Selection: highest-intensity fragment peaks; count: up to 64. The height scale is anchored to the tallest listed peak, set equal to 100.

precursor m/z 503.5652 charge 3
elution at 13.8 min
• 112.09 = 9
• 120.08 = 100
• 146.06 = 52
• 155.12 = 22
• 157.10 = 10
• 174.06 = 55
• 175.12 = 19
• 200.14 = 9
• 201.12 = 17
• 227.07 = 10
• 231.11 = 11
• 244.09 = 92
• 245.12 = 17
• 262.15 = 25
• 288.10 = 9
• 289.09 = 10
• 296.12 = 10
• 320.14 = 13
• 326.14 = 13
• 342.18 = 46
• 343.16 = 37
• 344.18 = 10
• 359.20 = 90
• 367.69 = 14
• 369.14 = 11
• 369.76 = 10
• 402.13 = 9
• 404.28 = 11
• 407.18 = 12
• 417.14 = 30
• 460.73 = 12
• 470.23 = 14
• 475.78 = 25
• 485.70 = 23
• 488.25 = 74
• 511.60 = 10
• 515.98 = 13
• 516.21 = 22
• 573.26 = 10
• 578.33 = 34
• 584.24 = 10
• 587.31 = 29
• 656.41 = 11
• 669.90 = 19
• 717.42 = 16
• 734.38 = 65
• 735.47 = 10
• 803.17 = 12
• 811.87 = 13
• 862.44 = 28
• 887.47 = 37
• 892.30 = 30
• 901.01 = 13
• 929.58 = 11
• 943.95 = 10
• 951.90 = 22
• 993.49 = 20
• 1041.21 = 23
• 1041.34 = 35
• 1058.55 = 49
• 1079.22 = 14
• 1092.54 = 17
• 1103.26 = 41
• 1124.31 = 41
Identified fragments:
| m/z | ion |
|---|---|
| 120.08 | immonium F |
| 244.09 | int(DQ) |
| 359.20 | y3+ |
| 488.25 | y4+ |
| 734.38 | y6+ |
| 174.06 | b1+ |
| 146.06 | a1+ |
| 342.18 | y3-NH3+ |
| 343.16 | int(DQV) |
| 417.14 | b3+ |
| 587.31 | y5+ |
| 862.44 | y7+ |
| 262.15 | y2+ |
| 516.21 | b4+ |
| 993.49 | y8+ |
| 175.12 | y1+ |
| 245.12 | y2-NH3+ |
| 1092.54 | y9+ |
| 367.69 | y6++ |
| 470.23 | y4-H2O+ |
| 289.09 | b2+ |
| 112.09 | immonium R-NH3 |
Matches:
- [+42.0106]-MDQVMQFVEPSR: 99%
Modifications: acetylation on the N-terminus
Formula: C64H101N17O21S2
Monoisotopic mass: 1507.6799 Da
Mass error: -4.1 ppm
Matched intensity: 54%
From protein: Protein transport protein Sec61 subunit gamma (SEC61G, P60059)
Position in protein: 1-12

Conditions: Organism of origin: Homo sapiens. Sample conditions: run type: fraction series; material: spinal cord tissue; extract: high-pH reversed-phase peptide fraction; fraction: 56. Protein cleavage by trypsin. The instrument in this experiment was Orbitrap Astral; ions were fragmented by HCD.